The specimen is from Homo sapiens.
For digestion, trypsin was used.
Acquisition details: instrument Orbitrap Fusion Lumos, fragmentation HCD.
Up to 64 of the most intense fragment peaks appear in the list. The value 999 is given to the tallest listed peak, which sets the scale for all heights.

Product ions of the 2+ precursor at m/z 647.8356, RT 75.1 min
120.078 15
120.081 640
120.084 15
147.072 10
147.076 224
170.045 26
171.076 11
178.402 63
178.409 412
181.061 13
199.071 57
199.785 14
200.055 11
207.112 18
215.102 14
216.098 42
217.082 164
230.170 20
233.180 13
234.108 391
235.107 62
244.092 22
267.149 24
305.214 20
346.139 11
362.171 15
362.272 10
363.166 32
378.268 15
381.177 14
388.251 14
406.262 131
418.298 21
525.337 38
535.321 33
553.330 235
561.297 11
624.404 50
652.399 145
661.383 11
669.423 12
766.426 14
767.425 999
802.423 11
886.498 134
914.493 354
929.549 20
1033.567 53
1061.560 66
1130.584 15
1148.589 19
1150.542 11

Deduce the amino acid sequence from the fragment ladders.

A neutral mass of 1293.657 Da follows from the precursor at m/z 647.8356 with charge 2+.

The y ladder begins at 19.018 (water plus a proton) and is read from the C-terminus:
y1 147.076: +128.058 = Q
y2 234.108: +87.032 = S
y3 381.177: +147.069 = F
Last y -> MH+ (whole peptide): 913.49 = an open gap

The b series is read from the N-terminus and starts from a proton (1.007):
b1 406.262: +405.255 = T with the terminal +304.21
b2 553.330: +147.068 = F
b3 652.399: +99.069 = V
b4 767.425: +115.026 = D
b5 914.493: +147.068 = F
b6 1061.560: +147.067 = F
b7 1148.589: +87.029 = S
MH+ less water exceeds the last b ion by 128.06, corresponding to Q

The peptide matched here is [TMTpro]-TFVDFFSQ; its mass is calculated as 1293.657 Da.

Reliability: 99%
Peak identities: imm. F at 120.08 | y1 at 147.08 | int. FS-CO at 207.11 | int. VD at 215.10 | y2-H2O at 216.10 | y2-NH3 at 217.08 | y2 at 234.11 | int. FS at 235.11 | whole tag at 305.21 | int. FVD at 362.17 | y3-H2O at 363.17 | a1 at 378.27 | y3 at 381.18 | b1 at 406.26 | a2 at 525.34 | b2-H2O at 535.32 | b2 at 553.33 | a3 at 624.40 | b3 at 652.40 | b4 at 767.43 | a5 at 886.50 | b5 at 914.49 | a6 at 1033.57 | b6 at 1061.56 | b7-H2O at 1130.58 | b7 at 1148.59